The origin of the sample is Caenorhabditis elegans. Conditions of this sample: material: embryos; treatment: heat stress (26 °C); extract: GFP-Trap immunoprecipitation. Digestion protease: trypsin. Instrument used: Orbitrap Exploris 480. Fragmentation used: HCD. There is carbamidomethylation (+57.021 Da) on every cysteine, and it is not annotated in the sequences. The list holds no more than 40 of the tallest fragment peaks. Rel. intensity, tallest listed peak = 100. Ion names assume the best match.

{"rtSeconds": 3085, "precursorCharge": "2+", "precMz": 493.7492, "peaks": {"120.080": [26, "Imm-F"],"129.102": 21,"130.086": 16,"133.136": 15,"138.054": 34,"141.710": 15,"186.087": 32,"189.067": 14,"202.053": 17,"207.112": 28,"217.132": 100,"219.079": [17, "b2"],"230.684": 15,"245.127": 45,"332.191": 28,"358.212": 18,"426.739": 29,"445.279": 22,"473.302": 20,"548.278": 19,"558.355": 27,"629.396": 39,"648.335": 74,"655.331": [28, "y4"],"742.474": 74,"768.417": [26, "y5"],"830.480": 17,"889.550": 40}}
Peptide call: AM[Oxidation]IFFWR, probability 0.90
Modifications: oxidation on M2
Monoisotopic mass: 985.4844 Da
Error: -0.6 ppm
Explained intensity: 11%
Backbone bonds with an ion: 2 of 6
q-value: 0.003
Protein match: Condensin complex subunit capg-1 (capg-1, G5EFJ4)
Residues: 501-507
Taxon: Caenorhabditis elegans
Precursor neutral mass: 985.484 Da
Order taken from the database: A1-M2, F4-R7